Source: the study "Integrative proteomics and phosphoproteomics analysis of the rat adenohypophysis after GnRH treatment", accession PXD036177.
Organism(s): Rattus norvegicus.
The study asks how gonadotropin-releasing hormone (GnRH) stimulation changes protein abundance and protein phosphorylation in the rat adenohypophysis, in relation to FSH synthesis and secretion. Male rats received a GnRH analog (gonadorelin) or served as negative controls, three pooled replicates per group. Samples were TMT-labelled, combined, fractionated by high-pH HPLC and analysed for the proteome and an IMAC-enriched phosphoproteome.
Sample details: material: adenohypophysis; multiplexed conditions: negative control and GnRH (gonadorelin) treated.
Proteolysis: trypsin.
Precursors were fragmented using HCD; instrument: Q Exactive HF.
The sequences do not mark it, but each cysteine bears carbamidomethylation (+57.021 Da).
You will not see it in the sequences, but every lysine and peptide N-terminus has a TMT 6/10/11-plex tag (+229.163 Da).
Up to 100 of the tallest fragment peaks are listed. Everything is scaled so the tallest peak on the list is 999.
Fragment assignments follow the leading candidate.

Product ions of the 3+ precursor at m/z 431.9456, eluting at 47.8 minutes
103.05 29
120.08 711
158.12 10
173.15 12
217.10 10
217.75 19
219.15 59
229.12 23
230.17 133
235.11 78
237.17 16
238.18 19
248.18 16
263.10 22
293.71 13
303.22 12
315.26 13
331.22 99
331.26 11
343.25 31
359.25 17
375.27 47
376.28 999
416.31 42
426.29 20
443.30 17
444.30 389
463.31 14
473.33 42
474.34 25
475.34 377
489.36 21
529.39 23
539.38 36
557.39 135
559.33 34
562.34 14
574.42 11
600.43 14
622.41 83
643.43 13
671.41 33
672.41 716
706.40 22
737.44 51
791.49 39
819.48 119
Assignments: 376.28 y(1), 475.34 y(2), 238.18 y(2)^2+, 622.41 y(3), 737.44 y(4), 331.22 b(1), 444.30 b(2), 557.39 b(3), 672.41 b(4), 819.48 b(5), 359.25 y(1)-NH3, 426.29 b(2)-H2O, 539.38 b(3)-H2O, 303.22 a(1), 416.31 a(2), 529.39 a(3), 791.49 a(5), 229.12 internal-ID, 235.11 internal-DF-CO, 263.10 internal-DF, 120.08 F immonium, 230.17 cleaved tag
Sequence: TLIDFVK
P(correct): 0.98
Modified residues: only the fixed ones
Formula: C56[13C]8H106N10[15N]2O15
Monoisotopic mass: 1292.8110 Da
Error: +3.1 ppm
Protein: Secretogranin-3 (Scg3, P47868)
Location: 308-314
Order taken from the database: none